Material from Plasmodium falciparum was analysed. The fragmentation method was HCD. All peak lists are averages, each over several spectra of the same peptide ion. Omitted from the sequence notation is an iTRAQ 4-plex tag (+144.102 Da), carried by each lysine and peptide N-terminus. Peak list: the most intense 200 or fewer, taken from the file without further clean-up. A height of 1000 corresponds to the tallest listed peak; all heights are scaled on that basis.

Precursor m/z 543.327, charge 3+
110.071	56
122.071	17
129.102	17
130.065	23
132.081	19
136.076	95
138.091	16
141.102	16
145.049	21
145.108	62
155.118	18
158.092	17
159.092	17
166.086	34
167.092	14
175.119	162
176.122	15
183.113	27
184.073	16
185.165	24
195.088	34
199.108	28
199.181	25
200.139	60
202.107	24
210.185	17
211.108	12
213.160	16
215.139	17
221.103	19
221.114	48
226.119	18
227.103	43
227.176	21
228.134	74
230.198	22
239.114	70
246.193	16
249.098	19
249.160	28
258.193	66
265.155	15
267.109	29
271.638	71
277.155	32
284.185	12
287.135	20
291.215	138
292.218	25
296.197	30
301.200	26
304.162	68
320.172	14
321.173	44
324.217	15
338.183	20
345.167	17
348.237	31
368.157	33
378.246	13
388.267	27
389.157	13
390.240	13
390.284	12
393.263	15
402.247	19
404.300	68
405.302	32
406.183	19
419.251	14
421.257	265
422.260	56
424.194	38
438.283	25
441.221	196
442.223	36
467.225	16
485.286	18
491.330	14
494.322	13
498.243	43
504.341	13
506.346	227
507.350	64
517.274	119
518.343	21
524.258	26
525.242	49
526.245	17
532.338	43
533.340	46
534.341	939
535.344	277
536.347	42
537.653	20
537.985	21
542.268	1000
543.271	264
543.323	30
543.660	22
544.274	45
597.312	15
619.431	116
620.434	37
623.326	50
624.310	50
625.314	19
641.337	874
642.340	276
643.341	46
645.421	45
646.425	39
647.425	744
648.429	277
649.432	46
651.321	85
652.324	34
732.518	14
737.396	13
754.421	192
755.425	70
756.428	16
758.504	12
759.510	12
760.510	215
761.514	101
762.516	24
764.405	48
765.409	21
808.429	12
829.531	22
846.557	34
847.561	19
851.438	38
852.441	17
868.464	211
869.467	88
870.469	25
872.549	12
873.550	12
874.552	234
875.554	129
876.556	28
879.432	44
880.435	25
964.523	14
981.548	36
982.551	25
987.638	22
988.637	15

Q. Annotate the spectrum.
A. 110.071 -> imm. H, 136.076 -> imm. Y, 145.108 -> intact tag, 158.092 -> y1-NH3, 175.119 -> y1, 176.122 -> y1 M+1, 185.165 -> internal IV-CO, 199.181 -> internal LL-CO, 200.139 -> internal LN-CO, 213.160 -> internal IV, 221.103 -> internal TH-H2O, 221.114 -> y3++, 227.176 -> internal LL, 228.134 -> internal LN, 230.198 -> a1, 239.114 -> internal TH, 249.098 -> internal HE-H2O, 249.160 -> internal YL-CO, 258.193 -> b1, 267.109 -> internal HE, 271.638 -> y4++, 277.155 -> internal YL, 287.135 -> y2-NH3, 304.162 -> y2, 320.172 -> internal VTH-H2O, 321.173 -> y5++, 338.183 -> internal VTH, 368.157 -> internal THE, 390.240 -> internal YLL, 393.263 -> a2, 421.257 -> b2, 422.260 -> b2 M+1, 424.194 -> y3-NH3, 441.221 -> y3, 442.223 -> y3 M+1, 467.225 -> internal VTHE, 506.346 -> a3, 507.350 -> a3 M+1, 524.258 -> y4-H2O, 525.242 -> y4-NH3, 526.245 -> y4-NH3 M+1, 534.341 -> b3, 535.344 -> b3 M+1, 536.347 -> b3 M+2, 537.653 -> p-NH3+++, 537.985 -> p-NH3+++ M+1, 543.323 -> p+++, 543.660 -> p+++ M+1, 619.431 -> a4, 620.434 -> a4 M+1, 623.326 -> y5-H2O, 624.310 -> y5-NH3, 625.314 -> y5-NH3 M+1, 641.337 -> y5, 642.340 -> y5 M+1, 643.341 -> y5 M+2, 647.425 -> b4, 648.429 -> b4 M+1, 649.432 -> b4 M+2, 732.518 -> a5, 737.396 -> y6-NH3, 754.421 -> y6, 755.425 -> y6 M+1, 756.428 -> y6 M+2, 760.510 -> b5, 761.514 -> b5 M+1, 762.516 -> b5 M+2, 846.557 -> a6, 847.561 -> a6 M+1, 851.438 -> y7-NH3, 852.441 -> y7-NH3 M+1, 868.464 -> y7, 869.467 -> y7 M+1, 870.469 -> y7 M+2, 874.552 -> b6, 875.554 -> b6 M+1, 876.556 -> b6 M+2, 964.523 -> y8-NH3, 981.548 -> y8, 982.551 -> y8 M+1, 987.638 -> b7, 988.637 -> b7 M+1

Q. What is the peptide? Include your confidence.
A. LYLLLNIVTHER
Est. probability: 99%

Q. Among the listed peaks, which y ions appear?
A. y1, y2, y3, y4, y5, y6, y7 and y8.

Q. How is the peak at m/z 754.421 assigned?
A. The ion y6 gives the peak at m/z 754.421; it corresponds to the last 6 residues (IVTHER), charge 1+.

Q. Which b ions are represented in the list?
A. b1, b2, b3, b4, b5, b6 and b7.